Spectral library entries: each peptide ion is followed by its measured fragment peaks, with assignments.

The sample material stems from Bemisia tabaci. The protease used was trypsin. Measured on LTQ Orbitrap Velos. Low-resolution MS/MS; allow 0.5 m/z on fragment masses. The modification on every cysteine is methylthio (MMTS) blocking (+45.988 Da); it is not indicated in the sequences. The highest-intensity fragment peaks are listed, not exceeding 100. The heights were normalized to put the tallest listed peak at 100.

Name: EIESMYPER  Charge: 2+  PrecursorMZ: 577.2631
197.12[3]
215.08[4] "a2"
225.21[4] "b2-H2O"
243.16[5] "b2"
304.20[2]
354.44[5]
372.38[3]
391.66[1]
401.42[100]
402.43[4]
407.40[1]
420.48[1]
423.33[12]
429.62[1]
441.35[11]
443.42[2]
447.44[2]
453.58[2]
456.33[4]
459.35[3]
460.59[4]
477.23[2]
478.25[5]
487.02[2]
490.64[2]
493.23[2]
495.47[3]
496.21[7]
501.77[2]
504.25[3]
509.95[2]
513.02[17] "y8 2+"
514.11[6]
515.18[1]
517.27[1]
520.44[2]
522.56[1]
524.14[1]
526.18[4]
527.45[2]
528.41[2]
534.23[1]
536.09[1]
536.85[3]
542.31[2]
544.01[5]
544.93[2]
545.86[3]
546.81[1]
547.96[2]
550.78[4]
551.95[1]
552.84[2]
554.22[65]
555.31[13]
556.43[2]
558.43[5]
559.28[19]
560.25[4]
562.12[3]
564.22[87] "y4"
565.23[9] "y4 isotope"
566.59[2]
567.60[15]
568.29[17] "precursor-H2O 2+"
569.35[1]
570.60[2]
571.36[3]
590.22[4] "b5"
604.06[2]
636.53[2]
641.39[6]
660.80[8]
685.42[1]
686.55[2]
687.51[1]
695.27[13] "y5"
698.01[2]
705.46[2]
707.32[3]
717.23[2]
728.63[2]
729.47[2]
733.74[2]
735.22[50] "b6-H2O"
736.29[4] "b6-H2O isotope"
753.30[10] "b6"
755.07[2]
756.41[2]
759.33[2]
763.67[2]
764.45[3]
778.47[2]
782.29[24] "y6"
783.29[2] "y6 isotope"
791.08[1]
842.42[2]
911.26[21] "y7"
912.34[3] "y7 isotope"
972.36[1]
Assignment confidence: confident, 99%

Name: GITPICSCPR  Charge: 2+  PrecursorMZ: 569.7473
171.10[1] "b2"
199.16[1]
227.16[3]
272.20[15] "y2 or b3"
273.06[2]
421.35[3] "y3"
434.44[97] "y7 2+"
435.44[1]
454.49[1]
475.89[7] "y8-H2O 2+"
482.38[2] "b5"
484.87[73] "y8 2+"
508.24[4] "y4"
545.52[2]
546.39[1]
547.60[1]
552.05[1]
553.15[2]
557.49[1]
560.81[100] "precursor-H2O 2+"
561.67[1]
631.29[3] "b6"
657.17[8] "y5"
658.23[2] "y5 isotope"
689.53[1]
718.31[3] "b7"
731.19[1]
739.61[3]
740.51[2]
741.59[1]
770.22[3] "y6"
771.39[1] "y6 isotope"
867.28[64] "y7"
868.25[15] "y7 isotope"
968.24[7] "y8"
969.30[2] "y8 isotope"
Assignment confidence: confident, 99%

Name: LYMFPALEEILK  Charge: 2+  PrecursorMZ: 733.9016
249.21[8] "a2"
277.13[14] "b2"
363.32[3]
408.41[14] "y7 2+ or b3"
418.52[3]
424.44[3]
442.28[4]
457.01[8] "y8 2+"
502.38[3] "y4"
510.34[4]
517.35[2]
527.38[10] "a4"
528.33[2]
530.39[4]
555.20[12] "b4"
589.39[2]
595.86[2]
601.39[2]
620.46[9]
631.28[4] "y5"
632.44[4]
639.51[2]
652.36[2]
654.90[3]
667.24[2]
672.42[2]
673.43[2]
675.46[2]
677.47[3]
682.63[3]
684.74[3]
685.52[2]
691.59[2]
702.34[2]
705.50[2]
706.41[2]
709.30[3]
710.27[5]
715.32[6]
716.41[7]
717.33[3]
718.27[2]
719.42[2]
720.25[2]
721.57[3]
722.53[4]
723.27[2] "b6"
724.66[6]
725.64[2]
748.47[2]
754.57[3]
766.41[4]
768.50[2]
769.80[2]
785.60[2]
796.09[3]
797.16[2]
803.59[3]
815.51[6] "y7"
821.15[2]
822.85[21]
836.45[5] "b7"
837.51[2] "b7 isotope"
838.73[2]
839.67[2]
840.54[2]
849.41[2]
852.73[2]
853.66[2]
876.57[3]
879.85[5]
882.59[2]
884.51[3]
886.70[2]
888.49[4]
891.19[3]
892.04[2]
895.38[2]
904.40[2]
908.87[2]
912.43[100] "y8"
913.46[20] "y8 isotope"
915.54[2]
921.81[3]
930.53[3]
949.47[2]
965.41[2] "b8"
976.16[2]
986.59[3]
987.52[3]
1004.06[2]
1017.80[2]
1026.73[6]
1027.50[3]
1059.44[33] "y9"
1060.41[8] "y9 isotope"
1172.49[2] "y10-H2O"
1190.49[32] "y10"
1191.52[13] "y10 isotope"
1320.41[3]
Assignment confidence: confident, 99%

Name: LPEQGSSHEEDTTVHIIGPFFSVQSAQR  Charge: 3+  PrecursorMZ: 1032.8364
640.67[4]
669.20[4]
688.44[8]
767.65[8]
775.28[9] "y7"
776.46[9]
794.06[19] "y14 2+"
802.70[4]
807.53[5]
810.57[16]
815.56[10]
816.42[4]
824.51[91] "b15 2+"
825.41[17]
852.23[5]
859.25[7]
861.48[4]
866.91[9]
872.06[14]
872.91[4]
881.03[76] "b16 2+"
881.99[13]
884.90[5]
888.84[5]
909.38[6]
913.88[8]
914.52[14]
920.25[5]
922.49[8]
923.58[9]
928.53[8] "b17-H2O 2+"
935.50[4]
937.52[73] "b17 2+"
938.42[9]
944.55[24] "y17 2+"
945.56[5]
948.44[5]
957.10[11]
963.21[14]
966.05[61] "b18 2+"
966.87[10]
983.55[8]
989.72[7]
994.08[5]
995.25[24] "y27 3+"
996.28[5]
1002.09[5]
1007.63[5]
1011.05[6]
1014.44[4] "b19 2+"
1015.26[11]
1017.88[8]
1021.08[11]
1022.10[7]
1049.39[4]
1088.11[5]
1094.45[4] "b10"
1119.96[4]
1145.77[4]
1151.04[4]
1159.22[5]
1161.19[7]
1162.28[5]
1166.40[51] "y10"
1167.41[31] "y10 isotope"
1168.37[9]
1199.70[6]
1205.17[5]
1209.38[11] "b11"
1210.39[7] "b11 isotope"
1211.54[4]
1223.42[100] "y11"
1224.42[48] "y11 isotope"
1225.49[13]
1243.47[17] "y22 2+"
1244.56[4]
1245.63[5]
1273.60[4]
1286.38[7]
1287.17[8]
1310.25[4]
1314.72[5]
1315.37[5]
1318.63[5]
1336.53[65] "y12"
1337.53[50] "y12 isotope"
1338.47[12]
1361.65[4]
1370.58[10]
1443.70[4] "y26 2+"
1449.08[4]
1449.71[16] "y13"
1450.57[9] "y13 isotope"
1492.35[6]
1493.49[5]
1510.42[17] "b14"
1511.45[16] "b14 isotope"
1512.46[4]
1586.64[4] "y14"
1587.73[6]
Assignment confidence: confident, 99%

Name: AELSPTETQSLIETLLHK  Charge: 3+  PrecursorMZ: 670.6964
201.05[5]
314.43[3] "b3"
356.51[1]
365.59[1]
367.42[2]
383.50[3] "b4-H2O"
401.41[8] "b4"
402.47[2] "b4 isotope"
433.53[2]
480.40[2] "b5-H2O"
500.38[3]
511.36[2]
537.50[17] "y14 3+"
566.54[4]
572.32[1]
577.58[1]
581.31[3]
582.25[1]
584.24[2]
595.33[1]
598.32[11] "y16-H2O 3+"
604.26[3]
610.05[2]
611.04[1]
613.37[3]
619.49[1]
620.28[1]
625.05[1]
627.59[1]
635.14[2]
637.58[2]
638.42[2]
641.52[3]
642.45[1]
645.08[2]
646.81[13]
647.49[6]
648.64[2]
650.49[2]
651.58[1]
652.72[3]
653.46[2]
655.97[2]
659.02[11]
661.68[5]
680.35[6]
681.33[2]
694.33[1]
700.31[1]
701.67[1]
703.24[1]
711.41[1]
712.44[2]
732.42[1]
739.46[1]
740.57[2] "y6"
741.36[1]
742.46[1]
749.58[2]
757.06[3] "y13 2+"
773.56[2]
793.43[3]
794.42[1]
796.60[3]
801.77[1]
803.77[1]
805.65[100] "y14 2+"
806.42[19]
811.79[1]
814.47[3]
824.18[1]
826.11[2]
830.72[1]
839.74[2]
849.12[83] "y15 2+"
849.91[14]
853.61[1]
859.04[1]
862.07[1]
868.65[1]
884.12[1]
884.87[2]
895.44[1]
896.72[6] "y16-H2O 2+"
897.47[1]
905.66[99] "y16 2+"
906.43[21]
908.40[5]
909.49[2]
923.57[1]
932.55[1]
961.32[1]
1021.45[5]
1022.39[3]
Assignment confidence: confident, 99%

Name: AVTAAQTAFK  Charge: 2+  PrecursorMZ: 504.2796
171.20[3] "b2"
272.31[2] "b3"
294.45[4] "y2"
325.45[3]
343.50[2]
365.59[2]
396.42[1]
410.43[2]
414.49[3] "b5"
419.43[21] "y8 2+"
446.51[1]
452.19[1]
461.42[2]
466.34[3] "y4"
468.56[2]
473.05[2]
481.12[5]
485.82[4]
486.47[7]
487.24[6]
488.33[4]
495.30[100] "precursor-H2O 2+"
496.23[2]
542.19[1]
579.04[1]
584.70[1]
594.31[5] "y5"
608.57[6]
643.35[2]
665.31[10] "y6"
666.30[2] "y6 isotope"
672.46[3]
696.36[1]
714.28[5] "b8"
730.30[1]
736.36[7] "y7"
743.36[1]
747.29[1]
777.39[2]
778.41[2]
818.36[2]
819.36[1]
837.37[26] "y8"
838.38[4] "y8 isotope"
861.46[3] "b9"
Assignment confidence: confident, 99%